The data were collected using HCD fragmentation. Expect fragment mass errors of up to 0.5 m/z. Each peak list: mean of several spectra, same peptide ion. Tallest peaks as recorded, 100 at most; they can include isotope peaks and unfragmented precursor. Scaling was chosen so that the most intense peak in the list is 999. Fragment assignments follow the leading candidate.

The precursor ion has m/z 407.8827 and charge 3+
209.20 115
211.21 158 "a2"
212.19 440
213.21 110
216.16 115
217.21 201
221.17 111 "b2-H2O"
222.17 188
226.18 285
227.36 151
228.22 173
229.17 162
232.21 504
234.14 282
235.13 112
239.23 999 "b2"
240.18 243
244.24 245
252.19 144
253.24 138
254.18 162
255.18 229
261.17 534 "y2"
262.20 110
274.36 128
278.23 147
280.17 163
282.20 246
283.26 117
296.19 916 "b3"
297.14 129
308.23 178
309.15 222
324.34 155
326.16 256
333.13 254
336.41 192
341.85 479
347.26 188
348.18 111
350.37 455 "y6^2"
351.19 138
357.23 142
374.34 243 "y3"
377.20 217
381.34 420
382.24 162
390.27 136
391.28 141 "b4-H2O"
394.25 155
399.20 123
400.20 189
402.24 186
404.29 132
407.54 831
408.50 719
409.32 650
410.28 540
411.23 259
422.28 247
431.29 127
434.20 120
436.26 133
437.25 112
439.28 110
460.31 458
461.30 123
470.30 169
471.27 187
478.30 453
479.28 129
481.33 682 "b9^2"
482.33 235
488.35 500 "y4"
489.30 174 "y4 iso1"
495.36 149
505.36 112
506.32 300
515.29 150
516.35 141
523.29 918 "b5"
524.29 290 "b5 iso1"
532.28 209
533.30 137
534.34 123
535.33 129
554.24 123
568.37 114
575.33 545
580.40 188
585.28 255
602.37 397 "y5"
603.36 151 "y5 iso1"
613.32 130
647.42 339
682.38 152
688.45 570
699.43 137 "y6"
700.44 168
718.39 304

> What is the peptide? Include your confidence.
  THGLNPNNLNK, probability 99%